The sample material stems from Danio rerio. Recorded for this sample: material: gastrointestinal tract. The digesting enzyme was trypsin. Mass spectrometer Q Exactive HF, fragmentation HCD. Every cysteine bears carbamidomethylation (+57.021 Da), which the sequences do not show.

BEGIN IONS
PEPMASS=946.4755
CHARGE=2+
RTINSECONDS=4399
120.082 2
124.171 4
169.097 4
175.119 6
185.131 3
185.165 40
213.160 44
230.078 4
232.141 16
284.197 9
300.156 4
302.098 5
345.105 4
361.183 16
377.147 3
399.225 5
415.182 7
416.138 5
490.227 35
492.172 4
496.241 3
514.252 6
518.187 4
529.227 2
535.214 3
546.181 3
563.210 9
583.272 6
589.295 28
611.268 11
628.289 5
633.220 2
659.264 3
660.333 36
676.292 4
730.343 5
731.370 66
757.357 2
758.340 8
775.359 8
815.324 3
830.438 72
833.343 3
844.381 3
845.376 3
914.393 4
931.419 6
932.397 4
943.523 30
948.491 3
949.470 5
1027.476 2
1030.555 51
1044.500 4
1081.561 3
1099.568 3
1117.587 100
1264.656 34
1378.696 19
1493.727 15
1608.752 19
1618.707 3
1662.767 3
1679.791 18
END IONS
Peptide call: VLADDNFSSIVAAVEEGR [0.99]
Modified residues: none | Formula: C81H130N22O30 | Monoisotopic mass: 1890.9323 Da | Error: +2.2 ppm | Share of listed intensity explained: 90% | Bonds covered: 16 of 17 | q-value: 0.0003 | Specificity: one end was not made by the enzyme | Order not shown by the fragments: V1-L2
Peaks accounted for: 175.12 y1 | 232.14 y2 | 361.18 y3 | 490.23 y4 | 589.30 y5 | 660.33 y6 | 731.37 y7 | 830.44 y8 | 943.52 y9 | 1030.56 y10 | 1117.59 y11 | 1264.66 y12 | 1378.70 y13 | 1493.73 y14 | 1608.75 y15 | 1679.79 y16 | 213.16 b2 | 284.20 b3 | 399.23 b4 | 514.25 b5 | 628.29 b6 | 775.36 b7 | 1099.57 y11-H2O | 1662.77 y16-NH3 | 496.24 b5-H2O | 611.27 b6-NH3 | 757.36 b7-H2O | 758.34 b7-NH3 | 844.38 b8-H2O | 845.38 b8-NH3 | 931.42 b9-H2O | 932.40 b9-NH3 | 1044.50 b10-H2O | 185.17 a2 | 230.08 int DN | 300.16 int LAD | 302.10 int ADD | 345.11 int DDN | 377.15 int DNF | 415.18 int LADD | 492.17 int DDNF | 120.08 immonium F